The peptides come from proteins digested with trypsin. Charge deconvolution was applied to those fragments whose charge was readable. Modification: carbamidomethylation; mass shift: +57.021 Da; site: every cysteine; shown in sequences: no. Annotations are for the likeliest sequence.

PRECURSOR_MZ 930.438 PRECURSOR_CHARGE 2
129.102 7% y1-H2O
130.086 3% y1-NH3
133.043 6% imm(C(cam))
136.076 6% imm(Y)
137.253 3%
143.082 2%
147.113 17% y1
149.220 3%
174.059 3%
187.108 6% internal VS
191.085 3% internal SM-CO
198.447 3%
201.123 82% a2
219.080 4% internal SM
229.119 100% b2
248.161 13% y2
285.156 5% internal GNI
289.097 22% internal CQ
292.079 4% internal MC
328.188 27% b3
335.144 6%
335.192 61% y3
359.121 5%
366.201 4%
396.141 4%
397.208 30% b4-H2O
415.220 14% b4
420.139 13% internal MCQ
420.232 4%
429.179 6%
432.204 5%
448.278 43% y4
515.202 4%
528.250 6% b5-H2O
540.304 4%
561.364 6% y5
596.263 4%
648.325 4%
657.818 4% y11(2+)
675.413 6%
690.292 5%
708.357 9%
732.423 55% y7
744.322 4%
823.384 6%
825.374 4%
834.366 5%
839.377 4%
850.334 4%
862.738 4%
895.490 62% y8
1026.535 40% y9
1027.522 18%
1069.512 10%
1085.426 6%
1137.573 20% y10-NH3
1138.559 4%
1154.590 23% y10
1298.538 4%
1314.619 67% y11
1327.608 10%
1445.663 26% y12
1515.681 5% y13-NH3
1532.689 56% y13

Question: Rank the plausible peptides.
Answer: DLVSMCQMYGNIISTK
P(correct): 0.99
Competing matches: none close

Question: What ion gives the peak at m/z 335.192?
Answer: m/z 335.192 is labelled y3, which refers to the last 3 residues (STK), charge 1+.

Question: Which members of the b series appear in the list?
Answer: b2, b3 and b4.

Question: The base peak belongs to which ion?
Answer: The peak at m/z 229.119 is b2: the first 2 residues (DL), charge 1+.